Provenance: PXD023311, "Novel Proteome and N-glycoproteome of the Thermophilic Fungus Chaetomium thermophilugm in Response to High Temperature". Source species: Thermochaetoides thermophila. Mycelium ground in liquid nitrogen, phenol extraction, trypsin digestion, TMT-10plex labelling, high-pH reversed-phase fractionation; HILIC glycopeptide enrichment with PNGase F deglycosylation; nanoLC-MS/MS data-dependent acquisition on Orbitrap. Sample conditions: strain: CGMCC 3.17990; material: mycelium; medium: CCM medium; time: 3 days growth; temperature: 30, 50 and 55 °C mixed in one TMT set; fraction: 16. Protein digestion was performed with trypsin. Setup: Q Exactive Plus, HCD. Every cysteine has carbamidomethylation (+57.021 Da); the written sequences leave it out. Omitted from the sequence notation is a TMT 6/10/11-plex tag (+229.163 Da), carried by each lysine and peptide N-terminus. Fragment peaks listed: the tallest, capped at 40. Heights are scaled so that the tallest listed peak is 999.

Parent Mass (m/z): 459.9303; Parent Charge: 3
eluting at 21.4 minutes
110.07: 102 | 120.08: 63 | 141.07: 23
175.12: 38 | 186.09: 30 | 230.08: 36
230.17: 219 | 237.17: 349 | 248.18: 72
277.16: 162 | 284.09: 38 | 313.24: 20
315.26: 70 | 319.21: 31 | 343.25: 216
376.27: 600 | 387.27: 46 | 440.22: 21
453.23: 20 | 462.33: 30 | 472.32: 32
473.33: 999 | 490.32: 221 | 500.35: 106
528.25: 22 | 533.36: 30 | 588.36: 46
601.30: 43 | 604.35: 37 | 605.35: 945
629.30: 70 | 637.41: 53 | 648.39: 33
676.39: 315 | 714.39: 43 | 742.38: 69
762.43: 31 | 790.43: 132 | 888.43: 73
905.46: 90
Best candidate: LFDANDPK, 0.99
Precursor mass error: -1.1 ppm
Intensity explained: 81%
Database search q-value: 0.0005
Taxon: Chaetomium thermophilum
Order not shown by the fragments: none
Ion assignments: 376.27 -> y1, 473.33 -> y2, 237.17 -> y2++, 588.36 -> y3, 343.25 -> b1, 490.32 -> b2, 605.35 -> b3, 676.39 -> b4, 790.43 -> b5, 905.46 -> b6, 888.43 -> b6-NH3, 315.26 -> a1, 462.33 -> a2, 648.39 -> a4, 762.43 -> a5, 186.09 -> int AN, 230.08 -> int ND, 120.08 -> F immonium, 230.17 -> intact tag